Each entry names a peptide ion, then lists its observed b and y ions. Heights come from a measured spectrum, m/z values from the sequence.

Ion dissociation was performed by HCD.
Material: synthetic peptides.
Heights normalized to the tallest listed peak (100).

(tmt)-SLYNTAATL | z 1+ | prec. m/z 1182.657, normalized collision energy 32
1051.562   31 "b(8)"
950.514   80 "b(7)"
879.477   100 "b(6)"
808.440   86 "b(5)"
707.393   89 "b(4)"
593.350   78 "b(3)"
430.286   79 "b(2)"
317.202   47 "b(1)"
233.150   2 "y(2)"

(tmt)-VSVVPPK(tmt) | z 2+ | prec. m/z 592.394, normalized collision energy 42
855.550   3 "y(6)"
669.450   9 "y(4)"
614.407   40 "b(4)"
570.381   100 "y(3)"
515.339   62 "b(3)"
473.328   38 "y(2)"
416.271   53 "b(2)"
376.276   75 "y(1)"
329.239   28 "b(1)"

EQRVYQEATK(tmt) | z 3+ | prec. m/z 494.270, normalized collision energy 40
933.442   9 "b(7)"
804.400   20 "b(6)"
677.403   20 "y(4)"
676.341   30 "b(5)"
612.351   4 "y(8)++"
548.361   50 "y(3)"
513.278   15 "b(4)"
477.323   100 "y(2)"
414.210   27 "b(3)"
376.276   90 "y(1)"
258.108   7 "b(2)"
239.165   4 "y(2)++"

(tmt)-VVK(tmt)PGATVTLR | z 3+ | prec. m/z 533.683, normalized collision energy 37
814.478   100 "y(8)"
717.425   9 "y(7)"
712.966   21 "b(10)++"
660.404   4 "y(6)"
656.424   52 "b(9)++"
635.906   53 "y(10)++"
605.900   51 "b(8)++"
589.367   6 "y(5)"
586.372   25 "y(9)++"
556.366   61 "b(7)++"
505.842   23 "b(6)++"
488.319   3 "y(4)"
470.323   7 "b(5)++"
428.307   19 "b(2)"
393.286   42 "b(3)++"
329.239   27 "b(1)"
288.203   6 "y(2)"
175.119   67 "y(1)"

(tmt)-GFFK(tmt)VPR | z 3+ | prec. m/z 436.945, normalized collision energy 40
875.566   1 "y(5)"
581.328   11 "b(3)"
519.331   21 "b(5)++"
511.821   6 "y(6)++"
469.797   100 "b(4)++"
438.287   8 "y(5)++"
434.260   35 "b(2)"
371.240   9 "y(3)"
364.753   4 "y(4)++"
287.192   16 "b(1)"
272.172   41 "y(2)"
175.119   53 "y(1)"

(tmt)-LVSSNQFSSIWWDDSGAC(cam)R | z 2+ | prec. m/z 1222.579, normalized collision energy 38
1439.601   6 "y(12)"
1352.569   4 "y(11)"
1292.705   4 "b(10)"
1179.621   9 "b(9)"
1152.453   15 "y(9)"
1092.589   5 "b(8)"
1005.557   10 "b(7)"
966.373   12 "y(8)"
858.488   22 "b(6)"
780.294   11 "y(7)"
730.430   17 "b(5)"
665.267   53 "y(6)"
616.387   10 "b(4)"
550.240   100 "y(5)"
529.355   22 "b(3)"
463.208   8 "y(4)"
442.323   41 "b(2)"
406.187   3 "y(3)"
343.254   81 "b(1)"
175.119   21 "y(1)"

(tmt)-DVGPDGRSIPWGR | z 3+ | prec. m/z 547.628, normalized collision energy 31
733.883   5 "b(12)++"
715.389   5 "y(6)"
713.367   45 "b(5)"
705.372   3 "b(11)++"
648.844   7 "y(12)++"
628.357   2 "y(5)"
599.310   1 "y(11)++"
563.806   4 "b(9)++"
515.273   8 "y(4)"
507.264   1 "b(8)++"
501.287   3 "b(3)"
464.759   100 "y(8)++"
463.748   3 "b(7)++"
444.266   3 "b(2)"
345.197   5 "b(1)"
258.140   2 "y(4)++"
175.119   5 "y(1)"

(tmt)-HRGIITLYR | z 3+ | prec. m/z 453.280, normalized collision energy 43
835.504   18 "y(7)"
806.520   2 "b(5)"
778.482   5 "y(6)"
693.436   3 "b(4)"
665.398   20 "y(5)"
592.361   5 "b(8)++"
580.352   2 "b(3)"
552.314   40 "y(4)"
523.330   2 "b(2)"
510.829   6 "b(7)++"
496.306   4 "y(8)++"
454.287   24 "b(6)++"
451.266   15 "y(3)"
403.764   21 "b(5)++"
367.229   20 "b(1)"
347.222   14 "b(4)++"
338.182   15 "y(2)"
290.679   10 "b(3)++"
262.169   8 "b(2)++"
184.118   6 "b(1)++"
175.119   100 "y(1)"

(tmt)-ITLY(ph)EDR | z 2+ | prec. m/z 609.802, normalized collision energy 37
1044.485   21 "b(6)"
929.458   11 "b(5)"
876.350   23 "y(6)"
800.416   12 "b(4)"
775.302   6 "y(5)"
662.218   4 "y(4)"
557.386   31 "b(3)"
444.302   23 "b(2)"
419.188   3 "y(3)"
343.254   37 "b(1)"
290.146   46 "y(2)"
175.119   100 "y(1)"

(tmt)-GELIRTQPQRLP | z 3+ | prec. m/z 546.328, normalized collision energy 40
839.473   25 "y(7)"
738.426   57 "y(6)"
704.915   7 "b(10)++"
642.402   28 "b(4)"
611.375   18 "y(10)++"
610.367   18 "y(5)"
562.835   24 "b(8)++"
529.318   100 "b(3)"
514.309   5 "b(7)++"
513.314   10 "y(4)"
450.279   26 "b(6)++"
416.234   74 "b(2)"
399.755   38 "b(5)++"
369.716   10 "y(6)++"
287.192   5 "b(1)"
193.132   2 "y(3)++"
116.071   4 "y(1)"

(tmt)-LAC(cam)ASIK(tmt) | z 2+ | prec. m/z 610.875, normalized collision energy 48
878.497   13 "y(6)"
845.475   3 "b(6)"
807.460   9 "y(5)"
732.391   30 "b(5)"
647.429   16 "y(4)"
645.359   30 "b(4)"
576.392   27 "y(3)"
574.322   54 "b(3)"
489.360   26 "y(2)"
414.291   57 "b(2)"
376.276   90 "y(1)"
343.254   100 "b(1)"

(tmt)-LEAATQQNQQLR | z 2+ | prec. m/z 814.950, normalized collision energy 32
1454.780   22 "b(11)"
1341.696   15 "b(10)"
1286.645   82 "y(11)"
1213.637   16 "b(9)"
1157.602   73 "y(10)"
1086.565   51 "y(9)"
1085.579   20 "b(8)"
1015.528   43 "y(8)"
971.536   33 "b(7)"
914.480   25 "y(7)"
843.477   37 "b(6)"
786.422   25 "y(6)"
715.419   42 "b(5)"
658.363   18 "y(5)"
614.371   61 "b(4)"
544.320   17 "y(4)"
543.786   3 "y(9)++"
543.334   55 "b(3)"
472.297   100 "b(2)"
416.262   10 "y(3)"
343.254   84 "b(1)"
288.203   11 "y(2)"
175.119   64 "y(1)"